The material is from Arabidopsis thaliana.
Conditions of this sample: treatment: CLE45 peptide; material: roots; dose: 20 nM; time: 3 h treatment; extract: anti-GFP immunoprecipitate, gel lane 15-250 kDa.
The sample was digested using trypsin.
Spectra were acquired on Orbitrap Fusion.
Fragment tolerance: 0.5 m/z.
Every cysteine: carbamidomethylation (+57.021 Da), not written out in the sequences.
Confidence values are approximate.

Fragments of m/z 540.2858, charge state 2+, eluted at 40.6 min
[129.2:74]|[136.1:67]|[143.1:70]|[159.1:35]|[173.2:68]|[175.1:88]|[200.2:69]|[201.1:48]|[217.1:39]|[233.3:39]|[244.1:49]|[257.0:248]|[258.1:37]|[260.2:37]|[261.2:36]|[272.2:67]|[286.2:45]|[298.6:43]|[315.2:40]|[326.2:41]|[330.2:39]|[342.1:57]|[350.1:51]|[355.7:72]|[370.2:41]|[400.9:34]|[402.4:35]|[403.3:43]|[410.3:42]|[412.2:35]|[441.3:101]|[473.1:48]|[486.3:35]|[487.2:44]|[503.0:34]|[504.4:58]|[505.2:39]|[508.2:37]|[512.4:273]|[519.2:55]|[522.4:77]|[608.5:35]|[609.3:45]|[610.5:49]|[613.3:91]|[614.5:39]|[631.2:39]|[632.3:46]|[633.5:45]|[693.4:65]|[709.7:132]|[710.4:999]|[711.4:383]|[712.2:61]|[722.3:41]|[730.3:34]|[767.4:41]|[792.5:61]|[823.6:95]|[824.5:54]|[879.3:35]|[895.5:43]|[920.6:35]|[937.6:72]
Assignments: 175.1 = y1 +R; 613.3 = y4 +YFQ; 710.4 = y5 +P; 823.6 = y6 +L; 937.6 = y7 +N; 143.1 = b2 +AA; 257.0 = b3 +N; 370.2 = b4 +L; 286.2 = y2-NH3; 136.1 = immonium Y; 711.4 = y5 isotope; 824.5 = y6 isotope
What it could be:
#1 AANLPYFQR (0.99)
Modified residues: none | Calculated monoisotopic mass: 1078.5560 Da | Precursor error: +1.0 ppm | Explained intensity: 45% | Neutral mass: 1078.557 Da | Order taken from the database: Y6-Q8